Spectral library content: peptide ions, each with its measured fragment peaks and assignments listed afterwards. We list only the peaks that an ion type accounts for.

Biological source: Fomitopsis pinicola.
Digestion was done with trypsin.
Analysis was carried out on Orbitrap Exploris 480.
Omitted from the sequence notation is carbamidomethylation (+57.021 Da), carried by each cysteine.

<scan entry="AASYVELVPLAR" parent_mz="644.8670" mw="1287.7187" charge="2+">
<productMz>136.076 143.082 175.119 212.103 223.107 229.120 230.113 251.103 282.182 342.203 350.171 375.168 421.205 439.262 456.294 555.359 668.444 779.482 797.486 896.555 1059.618</productMz>
<int>0.440 0.243 0.242 0.125 0.265 0.081 0.240 0.182 0.046 0.085 0.053 0.119 0.052 0.115 0.529 0.346 0.428 0.062 1.000 0.602 0.157</int>
<ion>"imm. Y" "b_2+" "y_1+" "b_3-H2O+" "SY-CO internal" "VE internal" "b_3+" "SY internal" "PLA internal" "VEL internal" "SYV internal" "b_4-H2O+" "ASYV internal" "y_4-NH3+" "y_4+" "y_5+" "y_6+" "y_7-H2O+" "y_7+" "y_8+" "y_9+"</ion>
</scan>
Reliability: 99%

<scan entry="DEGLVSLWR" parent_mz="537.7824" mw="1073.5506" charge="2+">
<productMz>175.119 217.083 245.078 302.098 561.314 660.385 830.496</productMz>
<int>0.461 0.755 0.487 0.674 0.693 1.000 0.832</int>
<ion>"y_1+" "a_2+" "b_2+" "b_3+" "y_4+" "y_5+" "y_7+"</ion>
</scan>
Reliability: 99%

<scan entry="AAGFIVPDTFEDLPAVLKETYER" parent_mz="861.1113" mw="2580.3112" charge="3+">
<productMz>120.081 143.081 175.119 177.102 185.165 200.103 205.097 213.087 213.159 233.165 261.160 276.134 296.124 314.134 318.181 319.177 347.171 389.219 432.260 460.254 531.327 559.323 568.271 590.247 603.328 659.869 697.314 705.273 825.410 905.964 938.494 963.477 1012.005 1037.567 1061.545 1205.652 1318.737 1433.769 1562.809 1709.863</productMz>
<int>0.279 0.114 0.099 0.101 0.061 0.199 0.055 0.178 0.062 0.072 0.089 0.083 0.050 0.147 0.122 0.357 0.318 0.112 0.161 0.180 0.060 0.055 0.068 0.128 0.072 0.052 0.085 0.261 0.108 0.093 0.181 0.053 0.552 0.060 0.137 1.000 0.198 0.155 0.115 0.052</int>
<ion>"imm. F" "b_2+" "y_1+" "GF-CO internal" "IV-CO internal" "b_3+" "GF internal" "PD internal" "IV internal" "FI-CO internal" "FI internal" "AGF internal" "PDT-H2O internal" "PDT internal" "GFI internal" "a_4+" "b_4+" "AGFI internal" "a_5+" "b_5+" "a_6+" "b_6+" "y_4+" "PDTFE internal" "y_10++" "y_11++" "y_5+" "PDTFED internal" "y_6+" "y_15++" "y_7+" "y_16++" "y_17++" "y_8+" "y_18++" "y_10+" "y_11+" "y_12+" "y_13+" "y_14+"</ion>
</scan>
Reliability: 99%

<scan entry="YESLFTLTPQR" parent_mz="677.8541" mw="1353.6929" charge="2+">
<productMz>120.081 136.076 175.119 265.119 293.115 362.134 380.146 501.280 614.360 715.409 862.484 1062.592 1063.597</productMz>
<int>0.473 1.000 0.499 0.677 0.523 0.241 0.300 0.350 0.199 0.514 0.728 0.468 0.568</int>
<ion>"imm. F" "imm. Y" "y_1+" "a_2+" "b_2+" "b_3-H2O+" "b_3+" "y_4+" "y_5+" "y_6+" "y_7+" "y_9+" "y_9+ 13C"</ion>
</scan>
Reliability: 99%